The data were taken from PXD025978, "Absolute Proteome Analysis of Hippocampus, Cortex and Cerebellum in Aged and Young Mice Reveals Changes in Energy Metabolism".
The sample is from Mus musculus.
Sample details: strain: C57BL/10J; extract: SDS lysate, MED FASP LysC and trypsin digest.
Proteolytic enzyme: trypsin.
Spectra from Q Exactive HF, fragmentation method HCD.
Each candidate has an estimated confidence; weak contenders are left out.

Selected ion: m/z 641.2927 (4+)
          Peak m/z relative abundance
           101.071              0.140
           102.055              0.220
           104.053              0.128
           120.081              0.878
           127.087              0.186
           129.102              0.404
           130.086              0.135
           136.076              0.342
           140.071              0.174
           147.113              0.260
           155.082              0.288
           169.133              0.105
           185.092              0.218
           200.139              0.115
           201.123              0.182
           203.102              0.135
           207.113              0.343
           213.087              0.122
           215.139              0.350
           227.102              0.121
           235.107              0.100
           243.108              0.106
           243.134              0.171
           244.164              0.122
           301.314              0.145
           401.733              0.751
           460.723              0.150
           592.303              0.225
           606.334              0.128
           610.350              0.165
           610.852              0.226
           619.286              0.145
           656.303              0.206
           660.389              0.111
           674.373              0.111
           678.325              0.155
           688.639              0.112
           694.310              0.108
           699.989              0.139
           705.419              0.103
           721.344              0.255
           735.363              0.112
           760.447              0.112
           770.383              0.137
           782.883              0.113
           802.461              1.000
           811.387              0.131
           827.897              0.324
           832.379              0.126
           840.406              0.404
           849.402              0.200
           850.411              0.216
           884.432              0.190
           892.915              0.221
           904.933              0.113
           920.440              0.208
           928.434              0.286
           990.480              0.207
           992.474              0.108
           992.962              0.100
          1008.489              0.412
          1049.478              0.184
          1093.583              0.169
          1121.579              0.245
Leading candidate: ETSFNQAYGRDLMEAQEWCRK (secure, 99%)
Modified residues: none; Elemental formula: C109H164N32O36S2; Calculated monoisotopic mass: 2561.1427 Da; Error: -0.4 ppm; Share of listed intensity explained: 39%; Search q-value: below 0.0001; From protein: Serine/threonine-protein kinase mTOR (Mtor, Q9JLN9); Organism: Mus musculus; Measured neutral mass: 2561.142 Da
Annotation:
101.07	imm(Q)
102.06	a1
104.05	imm(M)
120.08	imm(F)
129.10	y1-H2O
130.09	y1-NH3
136.08	imm(Y)
147.11	y1
203.10	a2
213.09	b2-H2O
460.72	y7^2
592.30	y4
619.29	y15^3
699.99	y17^3
721.34	y5
782.88	y12^2
811.39	y13^2
832.38	y6-NH3
849.40	y6
850.41	y6+i
892.92	y14^2
920.44	y7
928.43	y15^2
992.47	y16^2
1049.48	y8